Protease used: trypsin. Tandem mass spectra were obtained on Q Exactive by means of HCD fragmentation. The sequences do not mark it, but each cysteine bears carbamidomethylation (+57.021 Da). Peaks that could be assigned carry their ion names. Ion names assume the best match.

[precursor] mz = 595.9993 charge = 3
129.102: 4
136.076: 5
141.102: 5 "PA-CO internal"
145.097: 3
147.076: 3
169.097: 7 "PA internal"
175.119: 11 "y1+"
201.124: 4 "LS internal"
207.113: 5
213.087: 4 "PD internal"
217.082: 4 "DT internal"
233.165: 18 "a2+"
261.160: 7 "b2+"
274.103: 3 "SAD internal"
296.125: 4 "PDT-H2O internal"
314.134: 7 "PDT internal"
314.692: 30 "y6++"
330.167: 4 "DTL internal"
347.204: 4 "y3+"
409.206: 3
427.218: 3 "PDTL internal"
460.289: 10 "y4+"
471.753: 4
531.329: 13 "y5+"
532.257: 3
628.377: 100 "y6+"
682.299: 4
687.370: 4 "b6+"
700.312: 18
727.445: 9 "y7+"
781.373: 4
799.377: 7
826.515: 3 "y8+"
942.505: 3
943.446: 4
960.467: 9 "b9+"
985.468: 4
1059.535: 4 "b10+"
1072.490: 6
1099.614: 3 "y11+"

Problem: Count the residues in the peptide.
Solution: A total of 17 residues.

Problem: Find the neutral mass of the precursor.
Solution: Using (m/z − 1.00728) × 3, the mass is 1784.976 Da.

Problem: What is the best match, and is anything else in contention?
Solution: IFPDTLSADVVPALTAR
Chance of being right: 99%
Competing matches: none